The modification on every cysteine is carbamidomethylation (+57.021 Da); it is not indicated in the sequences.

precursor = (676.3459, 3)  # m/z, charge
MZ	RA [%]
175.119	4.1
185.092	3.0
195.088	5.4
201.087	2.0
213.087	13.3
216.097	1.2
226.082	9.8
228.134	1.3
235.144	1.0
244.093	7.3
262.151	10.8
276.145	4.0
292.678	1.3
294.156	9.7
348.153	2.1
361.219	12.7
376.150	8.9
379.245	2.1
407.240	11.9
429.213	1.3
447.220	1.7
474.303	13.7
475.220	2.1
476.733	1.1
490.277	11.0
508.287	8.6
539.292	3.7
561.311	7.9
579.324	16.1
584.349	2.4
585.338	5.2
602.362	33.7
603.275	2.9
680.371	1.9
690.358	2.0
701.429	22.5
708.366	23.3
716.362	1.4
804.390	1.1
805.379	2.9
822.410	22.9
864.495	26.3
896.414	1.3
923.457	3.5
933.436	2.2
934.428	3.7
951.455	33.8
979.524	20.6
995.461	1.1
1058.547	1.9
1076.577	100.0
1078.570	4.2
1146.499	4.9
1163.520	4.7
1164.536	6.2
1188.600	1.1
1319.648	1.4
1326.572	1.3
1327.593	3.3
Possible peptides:
* HGVITAENEPDYVQIVSR: confident, 99%
Modified residues: none
Chemical formula: C88H139N25O30
Protein match: Nudix hydrolase domain-containing protein (SMACR_07688, A0A8S9A2U0)
Taxon: Sordaria macrospora
Measured neutral mass: 2026.016 Da
Residues the ladder does not order: H1-G2
Fragment assignments:
175.12: y1
185.09: internal-PD-CO
195.09: b2
201.09: internal-AE
213.09: internal-PD
216.10: internal-EN-CO
226.08: internal-EN-H2O
228.13: internal-VQ
244.09: internal-EN
262.15: y2
276.15: b3-H2O
292.68: y5-H2O 2+
294.16: b3
361.22: y3
376.15: internal-PDY
379.25: a4
407.24: b4
474.30: y4
475.22: internal-PDYV
490.28: b5-H2O
508.29: b5
561.31: b6-H2O
579.32: b6
584.35: y5-H2O
585.34: y5-NH3
602.36: y5
603.28: internal-PDYVQ
680.37: a7
690.36: b7-H2O
701.43: y6
708.37: b7
716.36: internal-PDYVQI
804.39: b8-H2O
805.38: b8-NH3
822.41: b8
864.50: y7
923.46: a9
933.44: b9-H2O
934.43: b9-NH3
951.46: b9
979.52: y8
1076.58: y9
1146.50: b11-NH3
1163.52: b11
1188.60: y10-NH3
1319.65: y11

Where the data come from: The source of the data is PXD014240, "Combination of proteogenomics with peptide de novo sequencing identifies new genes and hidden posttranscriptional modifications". Origin (species): Sordaria macrospora. The sample: strain: R19027 (wild type); genotype: wild type; genome: PRJNA391581; material: mycelium; time: 7 days; medium: BMM liquid medium; method: trypsin digestion, pH 8. Proteins were proteolysed with trypsin.